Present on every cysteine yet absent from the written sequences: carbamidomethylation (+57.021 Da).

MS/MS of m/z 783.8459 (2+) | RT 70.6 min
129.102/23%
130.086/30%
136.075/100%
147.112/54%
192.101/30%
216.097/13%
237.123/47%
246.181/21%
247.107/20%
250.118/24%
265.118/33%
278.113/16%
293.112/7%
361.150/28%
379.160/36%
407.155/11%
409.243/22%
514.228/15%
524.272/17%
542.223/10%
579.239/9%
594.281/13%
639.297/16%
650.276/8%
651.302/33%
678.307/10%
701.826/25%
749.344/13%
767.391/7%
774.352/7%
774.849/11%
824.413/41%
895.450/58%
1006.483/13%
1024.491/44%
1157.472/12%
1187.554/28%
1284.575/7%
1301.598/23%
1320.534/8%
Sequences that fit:
1. YTNYEAGKDDYVK with an M+1 precursor 0.90
Modifications: none
Molecular formula: C70H100N16O25
Calculated monoisotopic mass: 1564.7046 Da
Cleavages seen: 12 of 12
Protein: Glutathione S-transferase P (GSTP1, P09211)
Organism: Homo sapiens
Marked peaks:
y1-H2O: 129.102
y1-NH3: 130.086
immonium Y: 136.075
y1: 147.112
internal TN: 216.097
a2: 237.123
y2: 246.181
b2-H2O: 247.107
internal NY-CO: 250.118
b2: 265.118
internal NY: 278.113
internal YE: 293.112
b3-H2O: 361.150
b3: 379.160
internal NYE: 407.155
y3: 409.243
a4: 514.228
y4: 524.272
b4: 542.223
b10++: 579.239
y10++: 594.281
y5: 639.297
y11++: 651.302
y12++: 701.826
y6: 767.391
precursor-H2O++: 774.352
precursor-NH3++: 774.849
y7: 824.413
y8: 895.450
y9-H2O: 1006.483
y9: 1024.491
b10: 1157.472
y10: 1187.554
y11-NH3: 1284.575
y11: 1301.598
b11: 1320.534

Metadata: This one is from Homo sapiens. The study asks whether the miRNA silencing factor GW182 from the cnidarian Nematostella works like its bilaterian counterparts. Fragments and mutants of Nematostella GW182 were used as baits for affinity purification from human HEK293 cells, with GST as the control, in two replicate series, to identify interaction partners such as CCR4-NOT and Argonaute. Conditions of this sample: strain: HEK293; material: cells; method: affinity purification LC-MS/MS, Q Exactive. Fragmentation = HCD.